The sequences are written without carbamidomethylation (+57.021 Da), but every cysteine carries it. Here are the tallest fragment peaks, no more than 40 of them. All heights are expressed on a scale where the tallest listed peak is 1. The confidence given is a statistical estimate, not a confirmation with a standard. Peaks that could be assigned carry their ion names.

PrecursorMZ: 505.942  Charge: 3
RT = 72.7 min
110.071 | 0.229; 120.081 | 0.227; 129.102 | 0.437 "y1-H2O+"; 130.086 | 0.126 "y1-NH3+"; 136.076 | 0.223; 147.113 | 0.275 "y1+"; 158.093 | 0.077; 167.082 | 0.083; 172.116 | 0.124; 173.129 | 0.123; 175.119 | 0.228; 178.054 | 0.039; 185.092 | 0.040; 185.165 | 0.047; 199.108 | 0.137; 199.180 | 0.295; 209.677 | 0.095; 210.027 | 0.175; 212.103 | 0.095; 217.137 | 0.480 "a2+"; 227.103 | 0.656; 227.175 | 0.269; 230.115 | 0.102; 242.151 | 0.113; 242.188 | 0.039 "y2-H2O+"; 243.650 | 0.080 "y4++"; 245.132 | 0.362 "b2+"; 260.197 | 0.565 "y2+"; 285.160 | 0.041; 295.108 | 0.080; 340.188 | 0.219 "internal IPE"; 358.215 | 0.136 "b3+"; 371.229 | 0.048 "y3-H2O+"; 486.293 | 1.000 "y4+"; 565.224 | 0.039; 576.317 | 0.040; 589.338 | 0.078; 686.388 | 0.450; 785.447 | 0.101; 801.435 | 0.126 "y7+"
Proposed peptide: MLIQTQDSIPEIK
Confidence: 0.99
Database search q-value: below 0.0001; From protein: ADP/ATP translocase (BN1205_001930, B9PRA8); Species: Toxoplasma gondii; Precursor neutral mass: 1514.804 Da; Residues the ladder does not order: M1-L2, Q4-Q6, D7-I9, P10-E11

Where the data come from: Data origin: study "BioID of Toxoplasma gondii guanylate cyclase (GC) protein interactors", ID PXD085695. Sample origin: Toxoplasma gondii RH. The proteins had been digested by trypsin. The spectra were recorded on Q Exactive.